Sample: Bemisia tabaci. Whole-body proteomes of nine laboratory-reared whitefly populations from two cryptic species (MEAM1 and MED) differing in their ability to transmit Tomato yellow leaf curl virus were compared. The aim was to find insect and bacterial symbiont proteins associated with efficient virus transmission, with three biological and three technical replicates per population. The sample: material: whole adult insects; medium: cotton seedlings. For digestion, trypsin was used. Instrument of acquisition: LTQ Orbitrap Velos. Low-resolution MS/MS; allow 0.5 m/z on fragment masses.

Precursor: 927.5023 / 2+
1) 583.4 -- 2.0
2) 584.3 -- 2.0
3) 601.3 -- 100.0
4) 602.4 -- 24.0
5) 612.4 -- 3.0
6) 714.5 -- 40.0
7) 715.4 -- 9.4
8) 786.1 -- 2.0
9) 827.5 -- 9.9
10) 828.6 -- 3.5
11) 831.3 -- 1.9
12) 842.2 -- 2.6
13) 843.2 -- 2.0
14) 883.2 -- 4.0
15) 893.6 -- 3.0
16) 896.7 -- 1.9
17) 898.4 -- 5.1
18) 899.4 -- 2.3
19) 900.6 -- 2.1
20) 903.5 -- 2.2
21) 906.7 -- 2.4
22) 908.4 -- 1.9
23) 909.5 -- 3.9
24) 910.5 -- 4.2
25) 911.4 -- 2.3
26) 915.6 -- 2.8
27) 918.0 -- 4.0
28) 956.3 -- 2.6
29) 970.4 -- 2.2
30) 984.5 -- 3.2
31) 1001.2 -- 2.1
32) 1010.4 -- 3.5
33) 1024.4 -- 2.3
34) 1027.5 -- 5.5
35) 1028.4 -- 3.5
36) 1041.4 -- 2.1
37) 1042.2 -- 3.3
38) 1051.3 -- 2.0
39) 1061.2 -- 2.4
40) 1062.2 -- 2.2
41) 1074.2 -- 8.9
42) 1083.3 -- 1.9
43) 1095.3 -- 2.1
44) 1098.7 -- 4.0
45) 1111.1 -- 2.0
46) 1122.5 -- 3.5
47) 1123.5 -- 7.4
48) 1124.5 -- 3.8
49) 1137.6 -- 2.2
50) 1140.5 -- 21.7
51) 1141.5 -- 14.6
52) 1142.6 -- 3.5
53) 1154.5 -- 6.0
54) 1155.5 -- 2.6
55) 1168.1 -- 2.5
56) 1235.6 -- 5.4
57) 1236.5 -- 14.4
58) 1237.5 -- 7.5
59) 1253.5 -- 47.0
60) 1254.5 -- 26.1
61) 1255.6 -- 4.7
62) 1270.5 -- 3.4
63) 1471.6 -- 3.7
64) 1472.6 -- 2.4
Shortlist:
1. AVLVNSENEALLPSELR (confidence 99%)
Modified residues: none; Molecular formula: C80H136N22O28; Monoisotopic mass: 1852.9894 Da; Intensity explained: 69%; Bonds covered: 6 of 16; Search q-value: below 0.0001; Taxon: Bemisia tabaci; Measured neutral mass: 1852.990 Da
Ions assigned:
y5 601.3
y6 +L 714.5
y7 +L 827.5
y8 +A 898.4
y11 +ENE 1270.5
y13 +NS 1471.6
b9 956.3
b11 +AL 1140.5
b12 +L 1253.5
b11-H2O 1122.5
b12-H2O 1235.6
b12-NH3 1236.5
y5 iso1 602.4
y6 iso1 715.4
y7 iso1 828.6
y8 iso1 899.4
b12-NH3 iso1 1237.5
b12 iso1 1254.5
y13 iso1 1472.6